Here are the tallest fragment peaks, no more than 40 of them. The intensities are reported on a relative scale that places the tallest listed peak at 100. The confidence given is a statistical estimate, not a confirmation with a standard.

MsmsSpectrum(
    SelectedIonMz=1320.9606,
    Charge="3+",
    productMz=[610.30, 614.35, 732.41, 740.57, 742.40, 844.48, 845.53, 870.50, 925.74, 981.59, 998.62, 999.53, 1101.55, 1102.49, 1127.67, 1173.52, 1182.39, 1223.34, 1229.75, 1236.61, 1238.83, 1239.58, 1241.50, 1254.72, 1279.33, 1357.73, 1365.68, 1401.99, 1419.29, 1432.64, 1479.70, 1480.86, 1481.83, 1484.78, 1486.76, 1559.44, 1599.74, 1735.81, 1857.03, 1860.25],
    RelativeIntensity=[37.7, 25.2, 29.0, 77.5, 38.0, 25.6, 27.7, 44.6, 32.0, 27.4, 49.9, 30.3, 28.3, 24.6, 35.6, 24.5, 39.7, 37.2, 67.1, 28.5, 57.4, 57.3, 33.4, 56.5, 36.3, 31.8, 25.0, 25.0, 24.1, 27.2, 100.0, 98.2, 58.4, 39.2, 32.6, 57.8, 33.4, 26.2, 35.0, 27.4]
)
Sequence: FQALQQQQ[Deamidated]QQQQNQQQQNQQPQQQQQQQQNPK, 20%; alternatively FQALQQQQQ[Deamidated]QQQNQQQQNQQPQQQQQQQQNPK, 20%; alternatively FQALQQQ[Deamidated]QQQQQNQQQQNQQPQQQQQQQQNPK, 10%; alternatively FQALQ[Deamidated]QQQQQQQNQQQQNQQPQQQQQQQQNPK, 10%; alternatively something else, 40%
Measured neutral mass: 3959.860 Da
Fragment matches (top candidate):
| m/z | ion |
|---|---|
| 1479.70 | y12 |
| 1480.86 | y12 isotope |
| 740.57 | y12(2+) |
| 1229.75 | b10 |
| 1559.44 | y25(2+) |
| 1238.83 | y20(2+) |
| 1254.72 | y10 |
| 998.62 | y8 |
| 870.50 | y7 |
| 742.40 | y6 |
| 1599.74 | b13 |
| 1241.50 | b20(2+) |
| 925.74 | y15(2+) |
| 1357.73 | b11 |
| 999.53 | y8 isotope |
| 1236.61 | y10-18 |
| 1101.55 | b9 |
| 981.59 | y8-17 |
| 1735.81 | y14 |
| 844.48 | b7 |
| 614.35 | y5 |
| 1365.68 | y11-17 |
| 1102.49 | b9 isotope |

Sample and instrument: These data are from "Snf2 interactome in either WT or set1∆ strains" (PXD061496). Taxon: Saccharomyces cerevisiae. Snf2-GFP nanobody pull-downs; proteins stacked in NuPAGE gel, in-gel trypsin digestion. Sample conditions: material: Snf2-GFP affinity purification; extract: GFP nanobody pull-down, in-gel trypsin digest. The peptides come from proteins digested with trypsin. Acquisition instrument: Orbitrap Fusion. The fragment scans are low resolution (about ±0.5 m/z).